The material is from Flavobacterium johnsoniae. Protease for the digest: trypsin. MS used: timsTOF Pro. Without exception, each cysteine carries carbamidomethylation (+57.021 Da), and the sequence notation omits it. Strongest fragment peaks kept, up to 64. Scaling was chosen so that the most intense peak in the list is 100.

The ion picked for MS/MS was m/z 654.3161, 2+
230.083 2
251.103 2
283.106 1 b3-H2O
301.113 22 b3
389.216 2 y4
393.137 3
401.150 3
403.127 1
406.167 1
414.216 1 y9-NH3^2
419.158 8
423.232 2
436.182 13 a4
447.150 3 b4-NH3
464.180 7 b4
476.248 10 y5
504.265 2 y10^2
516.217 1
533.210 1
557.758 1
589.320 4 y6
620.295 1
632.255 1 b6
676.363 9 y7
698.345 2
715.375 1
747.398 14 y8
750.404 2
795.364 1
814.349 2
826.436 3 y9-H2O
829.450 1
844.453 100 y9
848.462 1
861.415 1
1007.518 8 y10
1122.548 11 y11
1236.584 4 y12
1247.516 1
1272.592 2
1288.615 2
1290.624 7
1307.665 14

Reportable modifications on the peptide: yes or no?
No, none.

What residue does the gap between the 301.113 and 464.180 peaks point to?
The separation is 163.067, consistent with tyrosine (Y) at residue mass 163.063.

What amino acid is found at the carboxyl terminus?
Lysine [K].

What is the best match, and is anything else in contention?
ANDYPASLSGGQK - firm, 99%

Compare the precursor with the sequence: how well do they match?
Compared with the calculated m/z (654.3149), the error amounts to +1.8 ppm.

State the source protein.
D-methionine ABC transporter, ATP-binding protein (BKM63_19335, A0A1J7BNV1), residues 134 to 146; the same sequence is also encoded elsewhere (other genes: 1).

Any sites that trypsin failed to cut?
The peptide contains none.